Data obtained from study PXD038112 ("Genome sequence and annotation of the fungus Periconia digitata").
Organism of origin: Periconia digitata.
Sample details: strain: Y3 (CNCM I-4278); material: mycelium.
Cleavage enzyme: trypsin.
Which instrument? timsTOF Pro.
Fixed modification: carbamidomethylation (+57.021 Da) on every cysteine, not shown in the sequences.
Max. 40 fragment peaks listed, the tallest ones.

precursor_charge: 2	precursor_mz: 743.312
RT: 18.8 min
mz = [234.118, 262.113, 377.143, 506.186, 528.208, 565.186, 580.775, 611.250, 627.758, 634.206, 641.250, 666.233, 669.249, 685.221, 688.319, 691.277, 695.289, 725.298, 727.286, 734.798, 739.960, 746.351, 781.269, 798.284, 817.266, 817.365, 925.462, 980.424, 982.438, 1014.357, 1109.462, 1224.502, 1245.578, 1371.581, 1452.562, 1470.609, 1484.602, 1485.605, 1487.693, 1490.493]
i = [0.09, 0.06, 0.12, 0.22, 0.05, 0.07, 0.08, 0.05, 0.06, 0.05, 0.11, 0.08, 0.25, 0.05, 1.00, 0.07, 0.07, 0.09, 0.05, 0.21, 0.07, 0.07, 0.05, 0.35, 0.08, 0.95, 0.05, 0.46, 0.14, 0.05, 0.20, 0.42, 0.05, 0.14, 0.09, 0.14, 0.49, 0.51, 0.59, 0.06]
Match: NFDEYEPESAER
P(correct): 99%
Alternative assignments: none in contention
Modifications: none
Elemental formula: C63H88N16O26
Theoretical neutral mass: 1484.6056 Da
Share of listed intensity explained: 66%
Bond coverage: 6 of 11
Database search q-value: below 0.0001
Observed mass: 1484.609 Da
Assignments:
234.118 a2
262.113 b2
377.143 b3
506.186 b4
641.250 a5
669.249 b5
688.319 y6
734.798 prec-NH3²⁺
781.269 b6-NH3
798.284 b6
817.365 y7
980.424 y8
1109.462 y9
1224.502 y10
1371.581 y11
1485.605 prec